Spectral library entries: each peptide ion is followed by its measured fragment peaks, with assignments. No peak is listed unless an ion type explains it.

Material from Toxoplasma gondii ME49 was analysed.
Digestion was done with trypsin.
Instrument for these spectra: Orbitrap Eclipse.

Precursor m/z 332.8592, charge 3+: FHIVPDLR
86.096 23 imm(L/I)
110.071 12 imm(H)
112.087 6 imm(R-17)
120.081 24 imm(F)
158.092 8 y1-17
175.119 34 y1
213.087 8 int. PD
223.156 4 int. HI-28
250.645 7 y4^2+
251.150 8 int. HI
257.140 13 a2
271.177 8 y2-17
285.135 100 b2
288.203 82 y2
380.209 4 b3-18
385.220 3 y3-18
398.219 50 b3
403.230 25 y3
482.273 3 y4-18
497.287 3 b4
500.282 9 y4
Confidence in the match: 99%

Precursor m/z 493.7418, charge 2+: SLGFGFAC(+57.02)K
84.081 6 imm(K-17)
86.096 26 imm(L/I)
120.081 12 imm(F)
129.102 6 y1-18
130.086 3 y1-17
133.043 2 imm(C(cam))
147.113 6 y1
171.113 2 int. LG
173.129 100 a2
177.103 6 int. GF-28
201.124 18 b2
205.098 4 int. GF
232.078 2 int. AC(+57.02)
258.146 7 b3
262.119 3 int. GFG
276.134 3 int. GFA
289.133 3 y2-18
290.116 2 y2-17
307.145 23 y2
378.182 16 y3
409.190 2 int. GFGF
525.249 5 y4
582.272 24 y5
729.341 9 y6
786.362 63 y7
Confidence in the match: 99%